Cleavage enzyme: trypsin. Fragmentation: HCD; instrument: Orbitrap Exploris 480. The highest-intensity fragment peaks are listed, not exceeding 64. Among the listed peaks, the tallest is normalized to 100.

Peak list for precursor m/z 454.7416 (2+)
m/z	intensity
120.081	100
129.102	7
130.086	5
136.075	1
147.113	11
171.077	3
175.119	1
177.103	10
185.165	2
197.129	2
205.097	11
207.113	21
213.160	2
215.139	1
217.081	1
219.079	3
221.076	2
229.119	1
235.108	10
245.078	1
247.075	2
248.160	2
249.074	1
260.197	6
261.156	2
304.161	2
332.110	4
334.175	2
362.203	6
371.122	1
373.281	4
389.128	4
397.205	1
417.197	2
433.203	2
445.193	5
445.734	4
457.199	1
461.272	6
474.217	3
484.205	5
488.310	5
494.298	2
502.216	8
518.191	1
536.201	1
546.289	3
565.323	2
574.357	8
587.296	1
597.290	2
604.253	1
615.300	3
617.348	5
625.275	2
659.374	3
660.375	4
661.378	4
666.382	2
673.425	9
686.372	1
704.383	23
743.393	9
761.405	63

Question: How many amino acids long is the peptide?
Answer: Residues: 8.

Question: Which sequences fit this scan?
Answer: FGSEDLIK
Reliability: firm
Close rivals: none in contention

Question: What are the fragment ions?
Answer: immonium F = 120.081, y1-18 = 129.102, y1-17 = 130.086, y1 = 147.113, a2 = 177.103, b2 = 205.097, SE internal = 217.081, DL internal = 229.119, ED internal = 245.078, y2 = 260.197, SED internal = 332.110, y3 = 373.281, GSED internal = 389.128, SEDL internal = 445.193, prec-18^2+ = 445.734, y4 = 488.310, b5-18 = 518.191, b5 = 536.201, y5 = 617.348, y6-18 = 686.372, y6 = 704.383, y7-18 = 743.393, y7 = 761.405
Another precursor seems to contribute: SFVLVTNK (2+, m/z 454.27): b2 = 235.108, y2 = 261.156, b3 = 334.175, y3 = 362.203, y4 = 461.272, y5 = 574.357, y6 = 673.425